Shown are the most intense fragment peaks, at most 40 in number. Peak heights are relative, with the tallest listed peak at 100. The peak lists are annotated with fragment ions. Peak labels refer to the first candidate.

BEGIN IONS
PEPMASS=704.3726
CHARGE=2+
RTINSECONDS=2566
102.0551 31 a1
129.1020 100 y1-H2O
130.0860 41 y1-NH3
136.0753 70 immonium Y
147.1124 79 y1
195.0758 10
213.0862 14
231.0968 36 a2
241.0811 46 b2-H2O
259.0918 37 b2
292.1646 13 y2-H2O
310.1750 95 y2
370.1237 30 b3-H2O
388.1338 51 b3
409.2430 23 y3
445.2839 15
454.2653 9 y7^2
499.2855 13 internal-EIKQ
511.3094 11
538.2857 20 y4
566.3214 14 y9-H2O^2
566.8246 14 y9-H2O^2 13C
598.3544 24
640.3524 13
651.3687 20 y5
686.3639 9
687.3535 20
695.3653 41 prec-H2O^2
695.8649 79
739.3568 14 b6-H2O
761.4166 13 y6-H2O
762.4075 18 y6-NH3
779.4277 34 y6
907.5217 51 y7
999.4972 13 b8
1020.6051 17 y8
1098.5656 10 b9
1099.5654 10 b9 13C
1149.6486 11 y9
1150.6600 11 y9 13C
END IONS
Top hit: EEEIKQIEVYK
Chance of being right: 99%
Modifications: none
Monoisotopic mass: 1406.7293 Da
Precursor error: +0.9 ppm
Intensity explained: 83%
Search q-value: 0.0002

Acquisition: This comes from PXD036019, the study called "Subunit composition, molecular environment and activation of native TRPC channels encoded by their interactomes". The study covers Mus musculus and Rattus norvegicus. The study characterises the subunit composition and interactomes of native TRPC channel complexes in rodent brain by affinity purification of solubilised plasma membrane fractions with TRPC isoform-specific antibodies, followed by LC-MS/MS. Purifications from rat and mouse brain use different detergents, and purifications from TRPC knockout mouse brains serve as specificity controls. Experimental condition: material: brain plasma membrane-enriched fraction; genotype: TRPC1 knockout; treatment: affinity purification with anti-TRPC1 antibodies (1A+1B); extract: solubilised in ComplexioLyte CL-91. Cleavage enzyme: trypsin.